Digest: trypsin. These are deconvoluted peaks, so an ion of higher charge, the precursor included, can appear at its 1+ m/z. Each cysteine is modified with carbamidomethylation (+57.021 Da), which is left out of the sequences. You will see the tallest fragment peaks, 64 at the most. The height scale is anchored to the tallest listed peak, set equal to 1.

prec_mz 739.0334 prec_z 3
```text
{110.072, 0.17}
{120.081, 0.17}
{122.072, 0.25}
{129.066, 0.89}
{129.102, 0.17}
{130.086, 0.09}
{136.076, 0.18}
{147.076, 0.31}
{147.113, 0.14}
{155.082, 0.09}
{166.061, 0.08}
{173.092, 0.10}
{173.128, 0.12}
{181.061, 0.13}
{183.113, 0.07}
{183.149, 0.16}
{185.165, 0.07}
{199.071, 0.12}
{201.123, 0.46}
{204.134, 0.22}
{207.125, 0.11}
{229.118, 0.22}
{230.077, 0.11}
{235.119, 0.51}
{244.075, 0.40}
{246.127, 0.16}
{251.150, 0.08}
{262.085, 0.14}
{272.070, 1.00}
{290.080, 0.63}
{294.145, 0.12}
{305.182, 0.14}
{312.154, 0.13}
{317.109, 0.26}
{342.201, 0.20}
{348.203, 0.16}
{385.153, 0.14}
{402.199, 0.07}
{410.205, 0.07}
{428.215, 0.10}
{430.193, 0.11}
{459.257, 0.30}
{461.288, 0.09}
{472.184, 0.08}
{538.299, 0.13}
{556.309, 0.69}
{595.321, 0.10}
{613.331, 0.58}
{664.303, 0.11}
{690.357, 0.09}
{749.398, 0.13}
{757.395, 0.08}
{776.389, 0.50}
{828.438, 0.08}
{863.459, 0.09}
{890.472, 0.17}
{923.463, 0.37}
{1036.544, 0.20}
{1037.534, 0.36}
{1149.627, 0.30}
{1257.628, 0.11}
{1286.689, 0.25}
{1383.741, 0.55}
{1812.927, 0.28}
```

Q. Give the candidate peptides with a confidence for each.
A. ECLSGGDLPHLLFYGPPGTGK
Confidence: 99%

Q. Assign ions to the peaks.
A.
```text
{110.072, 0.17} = Imm-H
{120.081, 0.17} = Imm-F
{122.072, 0.25} = unassigned
{129.066, 0.89} = unassigned
{129.102, 0.17} = y1-H2O
{130.086, 0.09} = y1-NH3
{136.076, 0.18} = Imm-Y
{147.076, 0.31} = unassigned
{147.113, 0.14} = y1
{155.082, 0.09} = GP internal
{166.061, 0.08} = unassigned
{173.092, 0.10} = y4-NH3++
{173.128, 0.12} = LS-CO internal
{181.061, 0.13} = unassigned
{183.113, 0.07} = LS-H2O internal
{183.149, 0.16} = unassigned
{185.165, 0.07} = unassigned
{199.071, 0.12} = unassigned
{201.123, 0.46} = LS internal
{204.134, 0.22} = y2
{207.125, 0.11} = PH-CO internal
{229.118, 0.22} = DL internal
{230.077, 0.11} = GGD internal
{235.119, 0.51} = PH internal
{244.075, 0.40} = unassigned
{246.127, 0.16} = unassigned
{251.150, 0.08} = HL internal
{262.085, 0.14} = a2
{272.070, 1.00} = b2-H2O
{290.080, 0.63} = b2
{294.145, 0.12} = unassigned
{305.182, 0.14} = y3
{312.154, 0.13} = unassigned
{317.109, 0.26} = SGGD internal
{342.201, 0.20} = unassigned
{348.203, 0.16} = LPH internal
{385.153, 0.14} = b3-H2O
{402.199, 0.07} = unassigned
{410.205, 0.07} = PPGTG internal
{428.215, 0.10} = unassigned
{430.193, 0.11} = unassigned
{459.257, 0.30} = y5
{461.288, 0.09} = LPHL internal
{472.184, 0.08} = b4-H2O
{538.299, 0.13} = y6-H2O
{556.309, 0.69} = y6
{595.321, 0.10} = y7-H2O
{613.331, 0.58} = y7
{664.303, 0.11} = unassigned
{690.357, 0.09} = unassigned
{749.398, 0.13} = unassigned
{757.395, 0.08} = unassigned
{776.389, 0.50} = y8
{828.438, 0.08} = unassigned
{863.459, 0.09} = y17++
{890.472, 0.17} = unassigned
{923.463, 0.37} = y9
{1036.544, 0.20} = y10
{1037.534, 0.36} = unassigned
{1149.627, 0.30} = y11
{1257.628, 0.11} = unassigned
{1286.689, 0.25} = y12
{1383.741, 0.55} = y13
{1812.927, 0.28} = y18
```

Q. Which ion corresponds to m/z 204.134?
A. For m/z 204.134, the assignment is y2: the last 2 residues (GK), charge 1+.